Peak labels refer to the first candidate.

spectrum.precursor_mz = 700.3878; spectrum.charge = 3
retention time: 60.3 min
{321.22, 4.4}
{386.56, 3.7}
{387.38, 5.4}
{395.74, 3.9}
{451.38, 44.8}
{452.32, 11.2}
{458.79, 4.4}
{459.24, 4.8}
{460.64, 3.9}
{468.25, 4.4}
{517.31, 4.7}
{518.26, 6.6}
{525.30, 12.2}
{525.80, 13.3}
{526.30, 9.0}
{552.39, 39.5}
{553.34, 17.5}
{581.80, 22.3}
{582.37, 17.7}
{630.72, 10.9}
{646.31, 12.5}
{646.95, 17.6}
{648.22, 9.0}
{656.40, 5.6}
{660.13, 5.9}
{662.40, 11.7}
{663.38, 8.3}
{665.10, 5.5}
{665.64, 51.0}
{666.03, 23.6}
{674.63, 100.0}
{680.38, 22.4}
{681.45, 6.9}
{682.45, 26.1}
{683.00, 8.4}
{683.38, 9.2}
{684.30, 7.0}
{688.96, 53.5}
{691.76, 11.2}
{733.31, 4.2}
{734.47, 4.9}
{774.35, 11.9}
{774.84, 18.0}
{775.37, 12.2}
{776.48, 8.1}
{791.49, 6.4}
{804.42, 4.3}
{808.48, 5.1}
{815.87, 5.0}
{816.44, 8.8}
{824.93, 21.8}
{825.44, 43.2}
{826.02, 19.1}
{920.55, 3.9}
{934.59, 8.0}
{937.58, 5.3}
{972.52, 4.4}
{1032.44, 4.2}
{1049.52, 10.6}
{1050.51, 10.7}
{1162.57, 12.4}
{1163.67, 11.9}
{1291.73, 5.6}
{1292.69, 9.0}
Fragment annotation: y1 at 451.38 | y2 at 552.39 | y3 at 680.38 | y4 at 808.48 | y5 at 937.58 | y6 at 1050.51 | b7 at 934.59 | b8 at 1049.52 | b8(2+) at 525.30 | b9 at 1162.57 | b9(2+) at 581.80 | b10 at 1291.73 | b10(2+) at 646.31 | b12(2+) at 774.84 | b13(2+) at 824.93 | y4-17 at 791.49 | y5-17 at 920.55 | y10-18(2+) at 688.96 | b7-18(2+) at 458.79 | b13-18(2+) at 815.87 | y9(2+) or y3-18 at 662.40 | y1 isotope at 452.32 | y2 isotope at 553.34 | y3 isotope at 681.45
Proposed peptide: (tmtpro)-VTAEASADIEQQTK(tmtpro)
Confidence in the match: 0.99
Mods: a TMTpro tag on the N-terminus and a TMTpro tag on K14 | Calculated monoisotopic mass: 2098.1403 Da | Precursor error: +0.6 ppm | Bonds covered: 7 of 13 | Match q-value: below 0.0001 | Order not shown by the fragments: V1-A7

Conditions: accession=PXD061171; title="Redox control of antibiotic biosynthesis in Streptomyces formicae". Source organism: Streptomyces formicae. Conditions of this sample: material: whole-cell biomass; medium: SFM agar; time: 5 days growth. The protease here was trypsin. The fragmentation method was CID, and the measurements were made on Orbitrap Eclipse. Low-resolution MS/MS; allow 0.5 m/z on fragment masses.